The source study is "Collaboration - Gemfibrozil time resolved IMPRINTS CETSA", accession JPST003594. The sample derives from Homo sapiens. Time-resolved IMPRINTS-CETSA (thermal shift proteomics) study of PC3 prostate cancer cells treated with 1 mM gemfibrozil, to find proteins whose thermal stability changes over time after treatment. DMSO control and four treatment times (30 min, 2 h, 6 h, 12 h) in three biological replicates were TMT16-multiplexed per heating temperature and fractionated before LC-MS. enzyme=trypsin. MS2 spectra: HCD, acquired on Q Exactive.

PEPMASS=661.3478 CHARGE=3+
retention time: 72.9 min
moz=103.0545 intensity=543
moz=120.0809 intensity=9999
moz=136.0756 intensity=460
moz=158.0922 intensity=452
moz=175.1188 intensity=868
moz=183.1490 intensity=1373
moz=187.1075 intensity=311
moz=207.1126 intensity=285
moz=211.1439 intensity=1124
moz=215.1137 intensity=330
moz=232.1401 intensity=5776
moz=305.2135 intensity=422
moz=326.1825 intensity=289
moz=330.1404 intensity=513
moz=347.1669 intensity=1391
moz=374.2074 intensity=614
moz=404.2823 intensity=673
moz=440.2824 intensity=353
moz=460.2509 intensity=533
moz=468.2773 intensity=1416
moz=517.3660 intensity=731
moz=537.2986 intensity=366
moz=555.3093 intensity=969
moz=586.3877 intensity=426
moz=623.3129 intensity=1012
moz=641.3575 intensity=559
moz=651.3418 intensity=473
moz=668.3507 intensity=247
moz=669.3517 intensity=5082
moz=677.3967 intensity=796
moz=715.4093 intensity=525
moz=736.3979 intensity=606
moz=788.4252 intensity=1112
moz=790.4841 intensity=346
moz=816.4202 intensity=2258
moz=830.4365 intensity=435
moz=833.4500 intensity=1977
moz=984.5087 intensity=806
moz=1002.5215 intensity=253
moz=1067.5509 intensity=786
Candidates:
- (tmtpro)-YSNFVSFPLYLN(deam)GR (secure, 99%)
Modifications: a TMTpro tag on the N-terminus and deamidation on N12
Precursor mass error: -2.7 ppm
Explained intensity: 89%
Bonds covered: 13 of 13
Stretches of unproven order: none
Matched peaks:
175.1188  y1 +R
232.1401  y2 +G
347.1669  y3 +N(deam)
460.2509  y4 +L
623.3129  y5 +Y
736.3979  y6 +L
833.4500  y7 +P
1067.5509  y9 +SF
468.2773  b1 +(tmtpro)-Y
555.3093  b2 +S
669.3517  b3 +N
816.4202  b4 +F
1002.5215  b6 +VS
158.0922  y1-NH3
215.1137  y2-NH3
330.1404  y3-NH3
537.2986  b2-H2O
651.3418  b3-H2O
984.5087  b6-H2O
440.2824  a1
641.3575  a3
788.4252  a4
183.1490  int PL-CO
187.1075  int VS
211.1439  int PL
374.2074  int PLY
120.0809  imm(F)
136.0756  imm(Y)
305.2135  intact tag